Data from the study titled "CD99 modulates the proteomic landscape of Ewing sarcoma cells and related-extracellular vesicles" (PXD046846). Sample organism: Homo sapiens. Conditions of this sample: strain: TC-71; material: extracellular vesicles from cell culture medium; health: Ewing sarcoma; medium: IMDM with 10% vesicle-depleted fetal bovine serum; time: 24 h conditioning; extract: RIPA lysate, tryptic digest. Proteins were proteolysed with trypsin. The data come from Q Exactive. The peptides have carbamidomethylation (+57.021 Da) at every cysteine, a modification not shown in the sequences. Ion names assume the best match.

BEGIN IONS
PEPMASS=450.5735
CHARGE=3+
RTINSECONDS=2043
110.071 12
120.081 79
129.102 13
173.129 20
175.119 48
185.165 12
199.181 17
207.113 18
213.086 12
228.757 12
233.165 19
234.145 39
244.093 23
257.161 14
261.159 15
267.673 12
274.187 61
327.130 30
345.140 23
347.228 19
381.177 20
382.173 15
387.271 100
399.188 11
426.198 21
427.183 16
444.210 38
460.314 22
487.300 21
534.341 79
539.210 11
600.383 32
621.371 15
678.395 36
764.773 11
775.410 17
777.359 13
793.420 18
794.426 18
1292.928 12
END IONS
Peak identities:
175.119  y1 +R
274.187  y2 +V
387.271  y3 +I
534.341  y4 +F
267.673  y4++
621.371  y5 +S
678.395  y6 +G
793.420  y7 +D
244.093  b2 +QD
345.140  b3 +T
444.210  b4 +V
257.161  y2-NH3
775.410  y7-H2O
327.130  b3-H2O
426.198  b4-H2O
427.183  b4-NH3
233.165  internal FI-CO
261.159  internal FI
120.081  immonium F
794.426  y7 M+1
Candidate peptides: {"QDTVIDGSFIVR": "tentative", "QDTVLDGSFIVR": "tentative"}